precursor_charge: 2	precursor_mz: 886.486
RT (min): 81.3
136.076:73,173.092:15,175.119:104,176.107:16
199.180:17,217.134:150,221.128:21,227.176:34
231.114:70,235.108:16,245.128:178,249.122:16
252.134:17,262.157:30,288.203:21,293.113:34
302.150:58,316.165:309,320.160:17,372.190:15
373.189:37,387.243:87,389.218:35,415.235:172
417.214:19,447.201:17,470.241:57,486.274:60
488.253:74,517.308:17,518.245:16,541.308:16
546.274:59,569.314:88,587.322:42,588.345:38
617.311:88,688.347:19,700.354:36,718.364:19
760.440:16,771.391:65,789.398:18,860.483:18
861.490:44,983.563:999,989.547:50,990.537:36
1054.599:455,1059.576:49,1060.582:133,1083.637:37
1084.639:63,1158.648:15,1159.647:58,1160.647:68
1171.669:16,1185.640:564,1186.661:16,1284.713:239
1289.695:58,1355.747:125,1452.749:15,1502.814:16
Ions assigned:
- b(2), 173.092
- y(1), 175.119
- int(PF-CO), 217.134
- int(VM), 231.114
- int(PF), 245.128
- b(3)-H2O, 252.134
- int(PFA), 316.165
- int(AVMA), 373.189
- a(4), 389.218
- int(PFAV), 415.235
- b(4), 417.214
- b(5)-H2O, 470.241
- b(5), 488.253
- y(5), 517.308
- int(PFAVM), 546.274
- b(6)-H2O, 569.314
- b(6), 587.322
- y(6), 588.345
- int(PFAVMA), 617.311
- b(7)-H2O, 700.354
- b(7), 718.364
- b(8)-H2O, 771.391
- b(8), 789.398
- y(10), 983.563
- y(11), 1054.599
- y(12), 1185.640
- y(13), 1284.713
- y(14), 1355.747
- y(15), 1502.814
Suggested sequence: ATPFAVMAPAQVAGSVVR
Confidence: 0.90
Other possibilities: none
Residues whose order the peaks leave open: A1-T2, P9-V12, G14-V17

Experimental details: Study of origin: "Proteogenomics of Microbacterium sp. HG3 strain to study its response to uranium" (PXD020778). The sample is from Microbacterium sp. The sample: strain: HG3. The protein sample was treated with trypsin for digestion. The measurements were made on Q Exactive HF.